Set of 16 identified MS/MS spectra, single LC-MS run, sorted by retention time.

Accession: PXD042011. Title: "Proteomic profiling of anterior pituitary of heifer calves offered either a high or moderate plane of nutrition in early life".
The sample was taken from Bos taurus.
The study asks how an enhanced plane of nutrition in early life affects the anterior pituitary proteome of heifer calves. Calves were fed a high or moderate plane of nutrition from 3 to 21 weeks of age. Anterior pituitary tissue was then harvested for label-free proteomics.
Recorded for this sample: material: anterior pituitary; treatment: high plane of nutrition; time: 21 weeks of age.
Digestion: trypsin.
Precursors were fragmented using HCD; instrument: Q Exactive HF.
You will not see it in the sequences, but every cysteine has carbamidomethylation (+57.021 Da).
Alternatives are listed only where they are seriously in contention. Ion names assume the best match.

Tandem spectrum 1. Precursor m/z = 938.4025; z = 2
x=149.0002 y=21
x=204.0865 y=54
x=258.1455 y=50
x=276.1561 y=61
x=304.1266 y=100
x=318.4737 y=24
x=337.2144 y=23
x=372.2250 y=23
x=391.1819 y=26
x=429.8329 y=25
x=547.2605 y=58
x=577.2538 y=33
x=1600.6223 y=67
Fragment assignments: y(2) +EK = 276.1561, y(3) +D = 391.1819, y(5) +GE = 577.2538, b(4) = 547.2605, b(14) = 1600.6223, y(2)-H2O = 258.1455
Best match: RFQDSEFSSSQGEDEK
Chance of being right: 90%
Next best: nothing close
Elemental formula: C77H114N22O33

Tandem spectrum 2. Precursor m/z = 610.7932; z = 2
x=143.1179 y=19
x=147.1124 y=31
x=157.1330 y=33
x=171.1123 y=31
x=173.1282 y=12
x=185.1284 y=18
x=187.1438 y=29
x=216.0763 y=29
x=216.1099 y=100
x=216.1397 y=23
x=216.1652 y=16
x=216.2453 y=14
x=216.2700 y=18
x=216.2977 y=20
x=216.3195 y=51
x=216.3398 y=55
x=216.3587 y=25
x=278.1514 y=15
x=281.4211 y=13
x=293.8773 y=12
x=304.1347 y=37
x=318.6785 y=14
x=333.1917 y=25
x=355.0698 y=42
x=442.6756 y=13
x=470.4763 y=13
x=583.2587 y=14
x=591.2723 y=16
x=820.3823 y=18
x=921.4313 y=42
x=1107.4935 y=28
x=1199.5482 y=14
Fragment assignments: y(1) +K = 147.1124, y(2) +W = 333.1917, y(4) +EE = 591.2723, y(6) +TQ = 820.3823, y(7) +T = 921.4313, y(9) +GE = 1107.4935, b(2) +LG = 171.1123, a(2) = 143.1179
Best match: LGETTQEEWK
Chance of being right: 99%
Next best: nothing close
Elemental formula: C53H81N13O20

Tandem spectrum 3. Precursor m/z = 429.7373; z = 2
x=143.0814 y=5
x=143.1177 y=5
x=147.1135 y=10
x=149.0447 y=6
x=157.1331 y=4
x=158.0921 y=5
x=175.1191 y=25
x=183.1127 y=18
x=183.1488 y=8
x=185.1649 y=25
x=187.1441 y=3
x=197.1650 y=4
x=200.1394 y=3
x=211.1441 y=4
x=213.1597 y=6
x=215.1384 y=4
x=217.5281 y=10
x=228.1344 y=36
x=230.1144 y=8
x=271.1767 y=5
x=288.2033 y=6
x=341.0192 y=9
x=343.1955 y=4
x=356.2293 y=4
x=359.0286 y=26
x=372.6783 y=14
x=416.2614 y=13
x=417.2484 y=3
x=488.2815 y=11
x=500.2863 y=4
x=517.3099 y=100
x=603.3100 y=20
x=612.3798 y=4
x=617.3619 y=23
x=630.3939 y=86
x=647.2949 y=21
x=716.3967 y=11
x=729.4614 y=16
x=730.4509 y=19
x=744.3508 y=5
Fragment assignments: y(1) +R = 175.1191, y(3) +IE = 417.2484, y(4) +A = 488.2815, y(5) +D = 603.3100, y(6) +L = 716.3967, b(2) +AA = 143.0814, y(1)-NH3 = 158.0921
Best match: AALDAIER
Chance of being right: 85%
Next best: nothing close
Elemental formula: C36H63N11O13

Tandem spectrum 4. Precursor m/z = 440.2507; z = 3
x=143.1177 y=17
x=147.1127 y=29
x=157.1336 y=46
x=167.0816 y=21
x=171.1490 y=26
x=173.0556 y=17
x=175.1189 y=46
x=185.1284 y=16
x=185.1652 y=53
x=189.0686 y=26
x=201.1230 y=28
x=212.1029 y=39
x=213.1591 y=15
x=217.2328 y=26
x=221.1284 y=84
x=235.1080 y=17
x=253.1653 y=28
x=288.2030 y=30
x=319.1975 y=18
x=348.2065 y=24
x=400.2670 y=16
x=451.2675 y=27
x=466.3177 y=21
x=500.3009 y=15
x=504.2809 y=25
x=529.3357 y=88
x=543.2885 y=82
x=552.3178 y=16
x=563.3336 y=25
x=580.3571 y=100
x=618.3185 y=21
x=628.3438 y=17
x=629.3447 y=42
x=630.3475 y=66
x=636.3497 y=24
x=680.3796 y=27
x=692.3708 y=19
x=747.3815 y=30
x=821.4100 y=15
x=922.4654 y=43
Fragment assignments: y(1) +K = 147.1127, y(3) +PR = 400.2670, y(4) +Y = 563.3336, y(5) +E = 692.3708, y(6) +E = 821.4100, y(7) +T = 922.4654, b(2) +IV = 213.1591, a(2) = 185.1652
Best match: IVAITEEYPRK
Chance of being right: 99%
Next best: nothing close
Elemental formula: C60H99N15O18

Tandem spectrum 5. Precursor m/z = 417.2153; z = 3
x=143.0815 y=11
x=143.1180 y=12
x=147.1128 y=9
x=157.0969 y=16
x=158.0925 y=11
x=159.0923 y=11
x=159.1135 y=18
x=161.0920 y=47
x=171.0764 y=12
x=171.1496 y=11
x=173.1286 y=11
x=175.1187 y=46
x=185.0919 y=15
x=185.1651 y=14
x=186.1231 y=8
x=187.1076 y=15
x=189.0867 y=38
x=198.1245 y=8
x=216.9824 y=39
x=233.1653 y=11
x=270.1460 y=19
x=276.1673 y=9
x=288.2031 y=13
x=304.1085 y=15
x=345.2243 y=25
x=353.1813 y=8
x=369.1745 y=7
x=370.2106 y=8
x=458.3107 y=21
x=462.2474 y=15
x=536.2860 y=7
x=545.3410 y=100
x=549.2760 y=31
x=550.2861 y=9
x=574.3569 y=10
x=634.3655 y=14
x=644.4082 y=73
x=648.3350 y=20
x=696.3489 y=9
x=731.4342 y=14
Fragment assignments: y(1) +R = 175.1187, y(2) +T = 276.1673, y(3) +W = 462.2474, y(4) +S = 549.2760, y(5) +F = 696.3489, b(2) +GK = 186.1231, b(4) +PS = 370.2106, y(1)-NH3 = 158.0925, b(4)-NH3 = 353.1813, b(6)-H2O = 536.2860, int PSPS = 369.1745, imm W = 159.0923
Best match: GKPSPSFSWTR
Chance of being right: 99%
Next best: nothing close
Elemental formula: C57H84N16O16
Likely also present: TSVSIGLR (2+), giving b(2) = 189.0867, y(2) = 288.2031, y(3) = 345.2243, y(4) = 458.3107, y(5) = 545.3410, y(6) = 644.4082

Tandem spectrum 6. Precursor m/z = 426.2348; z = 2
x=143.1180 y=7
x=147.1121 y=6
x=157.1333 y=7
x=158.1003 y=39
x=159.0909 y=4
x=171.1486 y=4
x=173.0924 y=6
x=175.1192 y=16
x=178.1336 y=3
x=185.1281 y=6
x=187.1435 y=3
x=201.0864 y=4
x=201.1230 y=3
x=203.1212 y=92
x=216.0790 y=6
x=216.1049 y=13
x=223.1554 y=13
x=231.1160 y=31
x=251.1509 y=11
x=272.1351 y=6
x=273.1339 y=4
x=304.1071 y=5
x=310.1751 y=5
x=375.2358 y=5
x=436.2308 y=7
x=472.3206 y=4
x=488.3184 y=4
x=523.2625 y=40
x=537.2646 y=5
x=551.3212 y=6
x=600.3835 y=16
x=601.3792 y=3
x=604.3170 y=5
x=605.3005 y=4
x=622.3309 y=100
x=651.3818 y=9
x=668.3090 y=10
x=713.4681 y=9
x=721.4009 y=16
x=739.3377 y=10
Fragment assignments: y(1) +R = 175.1192, y(3) +SL = 375.2358, y(4) +I = 488.3184, y(5) +Y = 651.3818, b(2) +AE = 201.0864, a(2) = 173.0924
Best match: AEYISLR
Chance of being right: 90%
Next best: nothing close
Elemental formula: C38H62N10O12

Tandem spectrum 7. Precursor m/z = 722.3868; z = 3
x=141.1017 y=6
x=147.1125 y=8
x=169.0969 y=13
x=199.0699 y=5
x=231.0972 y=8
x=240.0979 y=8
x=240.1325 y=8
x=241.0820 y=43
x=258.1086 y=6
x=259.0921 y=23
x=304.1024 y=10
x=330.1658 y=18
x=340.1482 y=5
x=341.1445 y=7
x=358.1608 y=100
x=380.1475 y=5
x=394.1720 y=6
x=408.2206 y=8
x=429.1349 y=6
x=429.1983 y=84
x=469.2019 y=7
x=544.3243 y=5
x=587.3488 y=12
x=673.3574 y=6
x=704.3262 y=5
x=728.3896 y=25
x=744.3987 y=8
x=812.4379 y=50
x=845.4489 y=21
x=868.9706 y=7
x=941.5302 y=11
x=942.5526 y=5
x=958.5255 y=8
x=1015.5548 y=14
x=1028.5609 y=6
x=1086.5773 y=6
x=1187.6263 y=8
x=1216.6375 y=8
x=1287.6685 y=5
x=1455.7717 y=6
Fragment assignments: y(1) +K = 147.1125, y(6) = 587.3488, y(9) +PEK = 941.5302, y(10) +S = 1028.5609, y(12) +ST = 1216.6375, y(13) +A = 1287.6685, y(15) +PA = 1455.7717, y(15)^2+ = 728.3896, y(17)^2+ +PA = 812.4379, y(18)^2+ +L = 868.9706, b(2) +(ac)-SE = 259.0921, b(3) +V = 358.1608, b(4) +A = 429.1983, b(2)-H2O = 241.0820, b(3)-H2O = 340.1482, a(2) = 231.0972, a(3) = 330.1658, int PA-CO = 141.1017, int PA = 169.0969, int APA = 240.1325, int PAPAA = 408.2206
Best match: (ac)-SEVALPAPAASTSPEKPSAGKK
Chance of being right: 99%
Next best: nothing close
Elemental formula: C94H157N25O33

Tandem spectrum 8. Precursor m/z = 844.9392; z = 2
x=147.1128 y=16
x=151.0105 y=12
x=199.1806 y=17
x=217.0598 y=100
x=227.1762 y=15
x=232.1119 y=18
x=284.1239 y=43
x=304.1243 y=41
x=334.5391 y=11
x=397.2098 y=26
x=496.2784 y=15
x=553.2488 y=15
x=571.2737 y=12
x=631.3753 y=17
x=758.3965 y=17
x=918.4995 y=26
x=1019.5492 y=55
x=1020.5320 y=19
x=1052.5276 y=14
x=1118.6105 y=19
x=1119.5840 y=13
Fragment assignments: y(1) +K = 147.1128, y(5) = 631.3753, y(8) +ATD = 918.4995, y(9) +T = 1019.5492, y(10) +V = 1118.6105, b(6) = 571.2737, int PAD = 284.1239, int PADL = 397.2098, int PADLV = 496.2784
Best match: SSPADLVTATDQKVEK
Chance of being right: 90%
Next best: nothing close
Elemental formula: C71H121N19O28

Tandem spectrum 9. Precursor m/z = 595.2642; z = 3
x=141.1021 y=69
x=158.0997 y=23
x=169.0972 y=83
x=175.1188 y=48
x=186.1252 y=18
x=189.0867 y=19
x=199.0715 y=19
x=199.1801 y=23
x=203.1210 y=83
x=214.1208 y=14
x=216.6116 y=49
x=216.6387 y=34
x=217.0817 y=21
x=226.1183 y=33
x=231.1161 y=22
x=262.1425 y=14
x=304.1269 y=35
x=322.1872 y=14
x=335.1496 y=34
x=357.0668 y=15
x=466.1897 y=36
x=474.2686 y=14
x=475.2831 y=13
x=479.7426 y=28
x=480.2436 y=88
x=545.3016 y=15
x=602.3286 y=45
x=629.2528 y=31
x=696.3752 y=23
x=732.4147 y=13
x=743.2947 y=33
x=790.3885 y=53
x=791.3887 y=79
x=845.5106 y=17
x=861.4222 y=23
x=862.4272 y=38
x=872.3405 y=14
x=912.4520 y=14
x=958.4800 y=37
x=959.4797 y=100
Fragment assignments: y(1) +R = 175.1188, y(2) +C = 335.1496, y(3) +M = 466.1897, y(4) +Y = 629.2528, y(5) +N = 743.2947, y(6) +E = 872.3405, b(6) = 696.3752, b(8) +SE = 912.4520
Best match: KFGYTVSEENYMCR
Chance of being right: 99%
Next best: nothing close
Elemental formula: C77H114N20O25S2
Likely also present: MVPAGMGAGLER (2+), giving b(2) = 231.1161, y(4) = 474.2686, y(5) = 545.3016, y(6) = 602.3286, y(8) = 790.3885, y(9) = 861.4222, y(10) = 958.4800

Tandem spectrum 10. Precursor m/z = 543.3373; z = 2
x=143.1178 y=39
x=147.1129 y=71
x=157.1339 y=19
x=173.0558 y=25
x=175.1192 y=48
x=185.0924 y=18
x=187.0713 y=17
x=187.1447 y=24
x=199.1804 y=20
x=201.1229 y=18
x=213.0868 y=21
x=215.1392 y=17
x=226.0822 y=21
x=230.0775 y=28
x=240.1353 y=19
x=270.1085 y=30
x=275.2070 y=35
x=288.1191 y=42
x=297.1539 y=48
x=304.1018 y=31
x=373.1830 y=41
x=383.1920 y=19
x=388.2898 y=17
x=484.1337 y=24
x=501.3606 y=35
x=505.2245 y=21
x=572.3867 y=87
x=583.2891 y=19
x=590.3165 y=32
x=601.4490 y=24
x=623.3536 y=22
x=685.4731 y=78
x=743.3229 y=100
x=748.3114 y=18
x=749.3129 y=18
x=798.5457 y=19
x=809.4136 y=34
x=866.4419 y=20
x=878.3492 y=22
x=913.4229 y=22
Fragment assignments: y(1) +R = 175.1192, y(5) = 572.3867, y(6) +L = 685.4731, b(2) +AD = 187.0713, b(3) +T = 288.1191, b(3)-H2O = 270.1085, b(4)-H2O = 383.1920
Best match: ADTLLAVVKR
Chance of being right: 99%
Next best: nothing close
Elemental formula: C48H88N14O14
Likely also present: GDGLCCYLK (2+), giving y(1) = 147.1129, b(2) = 173.0558, b(3) = 230.0775, y(4) = 583.2891, y(5) = 743.3229, y(7) = 913.4229

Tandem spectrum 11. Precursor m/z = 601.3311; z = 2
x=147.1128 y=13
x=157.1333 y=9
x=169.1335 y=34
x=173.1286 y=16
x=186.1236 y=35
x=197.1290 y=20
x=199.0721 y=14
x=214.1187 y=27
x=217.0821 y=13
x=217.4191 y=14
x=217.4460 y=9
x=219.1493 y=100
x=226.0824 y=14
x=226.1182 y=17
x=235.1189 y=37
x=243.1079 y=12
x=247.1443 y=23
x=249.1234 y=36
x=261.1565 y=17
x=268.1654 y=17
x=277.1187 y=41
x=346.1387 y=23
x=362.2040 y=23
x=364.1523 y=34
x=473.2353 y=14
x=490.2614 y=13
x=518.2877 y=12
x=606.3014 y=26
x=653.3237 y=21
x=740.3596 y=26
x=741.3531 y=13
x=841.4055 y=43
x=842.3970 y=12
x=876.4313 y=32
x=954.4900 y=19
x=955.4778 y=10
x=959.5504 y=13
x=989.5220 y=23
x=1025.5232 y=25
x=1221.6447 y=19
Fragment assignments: y(1) +K = 147.1128, y(5) = 518.2877, y(9) = 959.5504, b(2) +NQ = 243.1079, y(2)-H2O = 186.1236, b(2)-NH3 = 226.0824
Best match: NQTNLLNLSGK
Chance of being right: 90%
Next best: nothing close
Elemental formula: C50H88N16O18
Likely also present: VFESLPHENKPVALTSYQTNK (4+), giving b(2) = 247.1443, y(2) = 261.1565, y(3) = 362.2040, y(4) = 490.2614, y(5) = 653.3237, y(6) = 740.3596, y(7) = 841.4055, y(8) = 954.4900, y(9) = 1025.5232, y(11) = 1221.6447

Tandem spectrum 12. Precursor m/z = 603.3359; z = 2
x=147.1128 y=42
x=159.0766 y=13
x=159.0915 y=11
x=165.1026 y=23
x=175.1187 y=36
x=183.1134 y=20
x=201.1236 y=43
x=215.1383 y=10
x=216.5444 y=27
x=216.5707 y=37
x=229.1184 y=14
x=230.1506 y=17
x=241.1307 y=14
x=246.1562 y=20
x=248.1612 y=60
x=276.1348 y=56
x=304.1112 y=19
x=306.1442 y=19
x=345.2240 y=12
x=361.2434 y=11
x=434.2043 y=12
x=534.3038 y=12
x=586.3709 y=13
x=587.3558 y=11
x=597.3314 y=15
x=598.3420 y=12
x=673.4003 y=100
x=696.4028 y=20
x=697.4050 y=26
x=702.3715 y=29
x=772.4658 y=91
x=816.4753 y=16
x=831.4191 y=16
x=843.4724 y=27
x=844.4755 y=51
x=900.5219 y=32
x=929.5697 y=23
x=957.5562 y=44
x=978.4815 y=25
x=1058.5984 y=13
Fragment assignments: y(1) +R = 175.1187, y(2) +A = 246.1562, y(3) +V = 345.2240, y(5) +QI = 586.3709, y(6) +S = 673.4003, y(7) +V = 772.4658, y(8) +Q = 900.5219, b(2) +SA = 159.0766, b(3) +F = 306.1442, b(4) +Q = 434.2043
Best match: SAFQVSQIVAR
Chance of being right: 99%
Next best: nothing close
Elemental formula: C53H88N16O16

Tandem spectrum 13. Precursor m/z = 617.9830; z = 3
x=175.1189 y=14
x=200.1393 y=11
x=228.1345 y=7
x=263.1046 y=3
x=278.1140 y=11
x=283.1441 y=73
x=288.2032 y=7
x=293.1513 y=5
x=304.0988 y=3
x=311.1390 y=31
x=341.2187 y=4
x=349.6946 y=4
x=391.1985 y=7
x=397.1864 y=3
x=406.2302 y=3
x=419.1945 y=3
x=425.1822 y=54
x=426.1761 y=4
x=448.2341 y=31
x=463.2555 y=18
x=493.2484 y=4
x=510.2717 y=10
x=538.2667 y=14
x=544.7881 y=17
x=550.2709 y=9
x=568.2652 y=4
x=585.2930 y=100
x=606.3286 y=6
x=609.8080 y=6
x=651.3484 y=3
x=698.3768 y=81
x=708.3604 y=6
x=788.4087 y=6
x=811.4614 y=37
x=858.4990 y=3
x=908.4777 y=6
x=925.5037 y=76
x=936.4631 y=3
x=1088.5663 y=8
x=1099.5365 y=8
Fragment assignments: y(1) +R = 175.1189, y(5) = 585.2930, y(5)^2+ = 293.1513, y(6) +L = 698.3768, y(6)^2+ = 349.6946, y(7) +L = 811.4614, y(7)^2+ = 406.2302, y(5)-NH3 = 568.2652, y(9)-H2O^2+ = 510.2717
Best match: ADLVAEESPELLSPEPR
Chance of being right: 90%
Next best: nothing close
Elemental formula: C80H130N20O30

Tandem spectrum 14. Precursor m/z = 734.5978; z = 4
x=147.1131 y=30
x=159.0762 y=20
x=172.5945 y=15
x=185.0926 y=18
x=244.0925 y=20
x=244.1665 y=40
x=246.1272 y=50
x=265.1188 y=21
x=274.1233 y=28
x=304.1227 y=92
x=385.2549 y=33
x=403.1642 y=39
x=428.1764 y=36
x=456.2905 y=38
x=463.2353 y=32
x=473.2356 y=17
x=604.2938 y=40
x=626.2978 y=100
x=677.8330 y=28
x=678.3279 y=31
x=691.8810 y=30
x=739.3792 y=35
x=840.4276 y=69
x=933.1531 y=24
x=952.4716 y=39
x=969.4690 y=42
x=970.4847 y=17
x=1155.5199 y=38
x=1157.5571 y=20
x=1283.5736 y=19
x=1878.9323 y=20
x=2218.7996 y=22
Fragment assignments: y(1) +K = 147.1131, y(4) +NAM = 463.2353, y(5) +Y = 626.2978, y(6) +L = 739.3792, y(7) +T = 840.4276, y(8) +E = 969.4690, y(10) +DA = 1155.5199, y(11) +Q = 1283.5736, b(10)^2+ = 604.2938, b(11)^2+ +F = 677.8330, int PSQD = 428.1764
Best match: YRGSIRDFPDFNPSQDAETLYNAMK
Chance of being right: 90%
Next best: nothing close
Elemental formula: C129H191N35O42S

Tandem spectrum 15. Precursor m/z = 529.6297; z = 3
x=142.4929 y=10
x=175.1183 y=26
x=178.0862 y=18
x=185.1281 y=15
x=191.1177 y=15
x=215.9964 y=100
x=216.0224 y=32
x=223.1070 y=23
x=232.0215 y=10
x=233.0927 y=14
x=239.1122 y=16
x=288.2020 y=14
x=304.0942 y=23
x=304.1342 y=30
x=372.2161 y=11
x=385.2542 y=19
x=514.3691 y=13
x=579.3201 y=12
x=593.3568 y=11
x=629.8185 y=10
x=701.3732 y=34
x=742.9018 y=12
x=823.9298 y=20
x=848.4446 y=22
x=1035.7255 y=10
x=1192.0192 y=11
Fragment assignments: y(1) +R = 175.1183, y(2) +I = 288.2020, y(3) +P = 385.2542, y(6) +GMQ = 701.3732, y(7) +F = 848.4446, b(2) +LA = 185.1281
Best match: LAVVDQLFGMQPIR
Chance of being right: 90%
Next best: nothing close
Elemental formula: C72H119N19O19S

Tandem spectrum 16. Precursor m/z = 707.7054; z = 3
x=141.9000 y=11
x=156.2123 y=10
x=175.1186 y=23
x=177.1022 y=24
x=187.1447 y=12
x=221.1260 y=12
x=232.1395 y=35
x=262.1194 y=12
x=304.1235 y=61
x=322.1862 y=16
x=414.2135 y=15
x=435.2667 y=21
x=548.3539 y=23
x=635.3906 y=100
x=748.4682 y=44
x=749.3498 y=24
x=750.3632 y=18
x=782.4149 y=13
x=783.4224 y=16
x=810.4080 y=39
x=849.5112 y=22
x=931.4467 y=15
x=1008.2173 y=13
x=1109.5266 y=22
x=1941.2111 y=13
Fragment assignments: y(1) +R = 175.1186, y(2) +F = 322.1862, y(3) +L = 435.2667, y(4) +I = 548.3539, y(5) +S = 635.3906, y(6) +I = 748.4682, y(7) +T = 849.5112, b(3) +YLH = 414.2135, b(7) = 810.4080, b(10) +PSD = 1109.5266, a(7) = 782.4149
Best match: YLHPEGLPSDYTISILFR
Chance of being right: 99%
Next best: nothing close
Elemental formula: C100H149N23O28